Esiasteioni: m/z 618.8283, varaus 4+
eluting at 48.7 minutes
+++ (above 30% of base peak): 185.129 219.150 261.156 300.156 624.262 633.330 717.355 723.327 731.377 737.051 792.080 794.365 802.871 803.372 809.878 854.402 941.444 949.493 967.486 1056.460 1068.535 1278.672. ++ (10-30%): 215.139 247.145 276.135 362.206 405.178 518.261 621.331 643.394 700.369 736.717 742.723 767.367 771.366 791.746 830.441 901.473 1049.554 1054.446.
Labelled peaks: 261.156 (y2 +NK); 362.206 (y3 +T); 767.367 (y6 +NYQ); 854.402 (y7 +S); 967.486 (y8 +L); 1068.535 (y9 +T); 1278.672 (y11 +PL); 949.493 (y16++); 633.330 (y16+++); 1049.554 (y18++ +SL); 742.723 (y19+++ +Q); 791.746 (y20+++ +F); 247.145 (b2 +VF); 219.150 (a2); 792.080 (y20+++ isotope)
Best candidate: VFQSLPHE(me)NKPLTLSNYQTNK, probability 75%; VFQSLPHENK(me)PLTLSNYQTNK, probability 5%

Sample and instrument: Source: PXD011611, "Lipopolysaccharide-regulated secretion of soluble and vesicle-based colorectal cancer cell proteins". The sample comes from Homo sapiens. Experimental condition: health: colorectal cancer. The protein sample was treated with trypsin for digestion. Instrument used: Q Exactive. Fragmentation used: HCD.